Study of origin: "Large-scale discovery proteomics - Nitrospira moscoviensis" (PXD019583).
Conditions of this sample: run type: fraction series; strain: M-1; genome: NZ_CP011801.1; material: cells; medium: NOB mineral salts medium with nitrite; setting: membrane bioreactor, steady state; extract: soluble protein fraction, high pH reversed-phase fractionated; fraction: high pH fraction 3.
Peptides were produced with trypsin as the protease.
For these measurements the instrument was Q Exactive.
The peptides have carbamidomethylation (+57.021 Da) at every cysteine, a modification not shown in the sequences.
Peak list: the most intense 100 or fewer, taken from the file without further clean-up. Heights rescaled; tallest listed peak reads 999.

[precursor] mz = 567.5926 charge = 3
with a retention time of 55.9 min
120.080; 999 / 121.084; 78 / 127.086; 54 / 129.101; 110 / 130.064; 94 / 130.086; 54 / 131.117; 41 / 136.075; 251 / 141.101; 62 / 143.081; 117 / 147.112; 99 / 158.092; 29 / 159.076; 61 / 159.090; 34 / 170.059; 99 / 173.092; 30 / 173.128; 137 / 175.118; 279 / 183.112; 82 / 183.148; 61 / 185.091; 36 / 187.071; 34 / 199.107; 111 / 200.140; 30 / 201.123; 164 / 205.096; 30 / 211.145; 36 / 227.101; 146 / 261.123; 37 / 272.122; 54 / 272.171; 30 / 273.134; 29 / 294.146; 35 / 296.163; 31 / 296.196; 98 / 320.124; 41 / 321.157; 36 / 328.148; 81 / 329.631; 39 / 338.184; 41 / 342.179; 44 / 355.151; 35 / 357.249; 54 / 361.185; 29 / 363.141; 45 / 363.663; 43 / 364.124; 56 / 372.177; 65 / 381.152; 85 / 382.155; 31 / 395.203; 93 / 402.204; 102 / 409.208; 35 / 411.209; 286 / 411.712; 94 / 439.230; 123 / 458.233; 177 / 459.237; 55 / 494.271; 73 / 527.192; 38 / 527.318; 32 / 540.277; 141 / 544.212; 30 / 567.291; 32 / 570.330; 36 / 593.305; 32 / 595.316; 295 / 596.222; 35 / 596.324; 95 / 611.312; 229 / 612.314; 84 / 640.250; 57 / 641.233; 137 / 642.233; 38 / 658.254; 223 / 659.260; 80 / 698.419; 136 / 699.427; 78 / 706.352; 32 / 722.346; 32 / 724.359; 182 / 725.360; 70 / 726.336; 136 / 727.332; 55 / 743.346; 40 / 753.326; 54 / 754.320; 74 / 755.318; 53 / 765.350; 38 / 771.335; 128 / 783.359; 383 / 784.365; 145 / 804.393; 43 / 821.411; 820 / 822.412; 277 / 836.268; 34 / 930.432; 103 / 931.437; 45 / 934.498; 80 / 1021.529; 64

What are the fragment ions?
175.118 (y1), 338.184 (y2), 439.230 (y3), 540.277 (y4), 611.312 (y5), 726.336 (y6), 783.359 (y7), 930.432 (y8), 381.152 (b3), 544.212 (b4), 658.254 (b5), 329.631 (b5^2), 771.335 (b6), 158.092 (y1-NH3), 321.157 (y2-NH3), 593.305 (y5-H2O), 765.350 (y7-H2O), 363.141 (b3-H2O), 364.124 (b3-NH3), 527.192 (b4-NH3), 640.250 (b5-H2O), 641.233 (b5-NH3), 753.326 (b6-H2O), 754.320 (b6-NH3), 743.346 (a6), 159.076 (DA-CO internal), 173.092 (AT internal), 187.071 (DA internal), 205.096 (FG internal), 320.124 (FGD internal), 120.080 (imm. F), 136.075 (imm. Y), 121.084 (imm. F isotope), 382.155 (b3 isotope), 612.314 (y5 isotope), 642.233 (b5-NH3 isotope), 659.260 (b5 isotope), 755.318 (b6-NH3 isotope), 784.365 (y7 isotope), 931.437 (y8 isotope)

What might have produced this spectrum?
QDHYNIFGDATTYR
Confidence in the match: very strong
Probable co-eluting peptide: LSLPETVYGR (2+), giving 201.123 (b2), 395.203 (y3), 494.271 (y4), 595.316 (y5), 724.359 (y6), 821.411 (y7), 934.498 (y8), 1021.529 (y9)